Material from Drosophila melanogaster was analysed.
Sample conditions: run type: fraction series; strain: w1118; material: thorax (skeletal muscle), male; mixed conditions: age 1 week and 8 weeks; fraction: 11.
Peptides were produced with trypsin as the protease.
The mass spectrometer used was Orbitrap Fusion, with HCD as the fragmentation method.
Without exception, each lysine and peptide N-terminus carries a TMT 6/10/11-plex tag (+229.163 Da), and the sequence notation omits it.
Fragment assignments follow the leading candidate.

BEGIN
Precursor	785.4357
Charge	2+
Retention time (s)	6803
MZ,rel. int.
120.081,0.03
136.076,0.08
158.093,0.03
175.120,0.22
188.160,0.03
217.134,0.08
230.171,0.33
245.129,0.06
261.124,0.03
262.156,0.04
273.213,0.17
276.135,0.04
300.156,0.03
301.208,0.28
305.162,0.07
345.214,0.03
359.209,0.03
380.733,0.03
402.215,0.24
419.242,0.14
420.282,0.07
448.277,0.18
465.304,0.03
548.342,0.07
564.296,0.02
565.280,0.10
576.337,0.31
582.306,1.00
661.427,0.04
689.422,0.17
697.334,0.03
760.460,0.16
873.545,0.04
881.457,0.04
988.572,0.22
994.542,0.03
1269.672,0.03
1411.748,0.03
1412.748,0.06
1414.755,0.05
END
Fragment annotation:
ion	m/z
y1	175.120
y3	419.242
y4	582.306
y5	697.334
y7	881.457
y8	994.542
y10	1269.672
b1	301.208
b2	448.277
b3	576.337
b4	689.422
b5	760.460
b6	873.545
b7	988.572
y1-NH3	158.093
y2-NH3	305.162
y3-NH3	402.215
y4-H2O	564.296
y4-NH3	565.280
a1	273.213
a2	420.282
a3	548.342
a4	661.427
internal PF-CO	217.134
internal PF	245.129
internal YP	261.124
internal FQ	276.135
internal ALD	300.156
F immonium	120.081
Y immonium	136.076
whole tag	230.171
Likeliest peptide: AFQLALDYPFR (99%)
Mods: only the fixed ones
Formula: C73[13C]4H113N16[15N]O18
Monoisotopic mass: 1568.8554 Da
Error: +0.9 ppm
Explained intensity: 93%
Bonds covered: 9 of 10
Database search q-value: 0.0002
Observed mass: 1568.857 Da